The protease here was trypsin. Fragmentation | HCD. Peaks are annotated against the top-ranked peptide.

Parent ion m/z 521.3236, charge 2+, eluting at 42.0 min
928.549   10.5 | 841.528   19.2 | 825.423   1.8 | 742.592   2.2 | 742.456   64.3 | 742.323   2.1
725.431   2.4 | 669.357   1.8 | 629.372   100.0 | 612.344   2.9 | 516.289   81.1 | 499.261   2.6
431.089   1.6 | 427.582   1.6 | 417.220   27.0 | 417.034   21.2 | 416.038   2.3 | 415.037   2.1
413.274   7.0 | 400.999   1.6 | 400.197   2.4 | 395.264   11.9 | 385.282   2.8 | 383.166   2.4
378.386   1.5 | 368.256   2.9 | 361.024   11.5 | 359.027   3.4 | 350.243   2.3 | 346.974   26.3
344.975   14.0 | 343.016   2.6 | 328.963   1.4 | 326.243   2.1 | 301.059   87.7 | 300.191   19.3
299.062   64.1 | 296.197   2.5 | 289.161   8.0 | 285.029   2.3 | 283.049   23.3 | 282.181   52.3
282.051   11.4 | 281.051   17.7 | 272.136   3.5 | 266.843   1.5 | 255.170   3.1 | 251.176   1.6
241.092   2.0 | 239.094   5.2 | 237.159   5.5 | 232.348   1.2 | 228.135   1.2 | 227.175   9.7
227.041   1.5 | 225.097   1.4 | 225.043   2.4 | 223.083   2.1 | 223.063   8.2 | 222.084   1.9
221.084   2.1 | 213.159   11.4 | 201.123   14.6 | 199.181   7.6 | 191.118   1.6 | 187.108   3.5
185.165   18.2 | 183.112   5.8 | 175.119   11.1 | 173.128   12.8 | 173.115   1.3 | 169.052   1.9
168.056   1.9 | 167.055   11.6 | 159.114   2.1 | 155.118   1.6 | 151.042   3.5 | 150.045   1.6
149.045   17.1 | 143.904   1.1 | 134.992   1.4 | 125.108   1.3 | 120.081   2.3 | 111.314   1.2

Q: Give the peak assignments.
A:
175.12  y1
289.16  y2
417.22  y3
516.29  y4
629.37  y5
742.46  y6
841.53  y7
928.55  y8
201.12  b2
300.19  b3
413.27  b4
272.14  y2-NH3
400.20  y3-NH3
499.26  y4-NH3
612.34  y5-NH3
725.43  y6-NH3
183.11  b2-H2O
282.18  b3-H2O
395.26  b4-H2O
173.13  a2
385.28  a4
159.11  int. SV-CO
185.17  int. VL-CO
187.11  int. SV
199.18  int. LL-CO
213.16  int. VL
227.18  int. LL
228.14  int. VQ
326.24  int. VLL

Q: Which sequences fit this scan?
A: LSVLLVQNR (confident, 99%)